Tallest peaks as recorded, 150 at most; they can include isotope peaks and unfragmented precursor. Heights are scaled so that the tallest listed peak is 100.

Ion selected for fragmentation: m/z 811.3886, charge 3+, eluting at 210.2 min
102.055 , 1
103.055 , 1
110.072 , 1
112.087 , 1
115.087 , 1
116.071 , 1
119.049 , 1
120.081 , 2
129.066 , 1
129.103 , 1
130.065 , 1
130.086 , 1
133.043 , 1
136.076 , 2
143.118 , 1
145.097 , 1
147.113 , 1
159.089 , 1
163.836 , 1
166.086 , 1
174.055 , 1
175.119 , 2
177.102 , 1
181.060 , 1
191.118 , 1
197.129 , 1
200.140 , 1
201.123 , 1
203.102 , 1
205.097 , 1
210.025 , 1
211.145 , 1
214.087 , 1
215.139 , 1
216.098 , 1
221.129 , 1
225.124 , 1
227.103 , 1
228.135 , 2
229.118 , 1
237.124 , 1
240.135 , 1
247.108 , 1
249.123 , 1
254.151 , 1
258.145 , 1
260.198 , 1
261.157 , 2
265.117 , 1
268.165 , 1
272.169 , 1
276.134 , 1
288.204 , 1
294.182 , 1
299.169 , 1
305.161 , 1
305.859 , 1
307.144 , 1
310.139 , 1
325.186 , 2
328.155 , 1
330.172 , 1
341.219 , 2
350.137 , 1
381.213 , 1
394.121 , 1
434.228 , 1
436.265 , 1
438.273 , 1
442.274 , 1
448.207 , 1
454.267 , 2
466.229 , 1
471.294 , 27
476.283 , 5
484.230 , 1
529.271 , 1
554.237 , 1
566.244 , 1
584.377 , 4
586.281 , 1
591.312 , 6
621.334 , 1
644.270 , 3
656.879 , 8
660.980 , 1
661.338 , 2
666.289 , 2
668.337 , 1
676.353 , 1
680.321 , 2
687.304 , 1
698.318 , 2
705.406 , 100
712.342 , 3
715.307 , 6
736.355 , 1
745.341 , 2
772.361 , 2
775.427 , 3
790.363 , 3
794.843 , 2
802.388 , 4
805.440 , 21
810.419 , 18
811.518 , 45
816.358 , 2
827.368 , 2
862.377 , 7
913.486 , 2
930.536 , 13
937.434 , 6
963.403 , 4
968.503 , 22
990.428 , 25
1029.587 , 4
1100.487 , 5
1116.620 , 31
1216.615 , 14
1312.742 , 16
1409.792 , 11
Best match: YDDIHAFQPETFYTLDTSIR (confidence 0.99)
Chemical formula: C111H158N26O36 | Calculated mass: 2431.1332 Da | Precursor error: +4.4 ppm | Matched intensity: 24% | Bond coverage: 12 of 19
Ion assignments: b8 (990.428); y8 (968.503); y7 (805.440); y10 (1216.615); b7 (862.377); b6 (715.307); y5 (591.312); y4 (476.283); b5 (644.270); F immonium (120.081); Y immonium (136.076); y1 (175.119); int HAFQ (484.230); H immonium (110.072); y2 (288.204); b3 (394.121); E immonium (102.055); R-NH3 immonium (112.087)

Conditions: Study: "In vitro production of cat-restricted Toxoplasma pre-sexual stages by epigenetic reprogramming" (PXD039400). Species in the dataset: Homo sapiens and Toxoplasma gondii RH. Conditions of this sample: strain: RH AP2XII-1 mAID / AP2XI-2 mAID; material: infected human foreskin fibroblast cells; genotype: AP2XII-1 and AP2XI-2 conditional double knockdown (auxin-inducible degron); treatment: indole-3-acetic acid (AP2 depletion); time: 48 h; medium: DMEM with 10% fetal bovine serum. Digestion enzyme: trypsin. The instrument in this experiment was Q Exactive HF.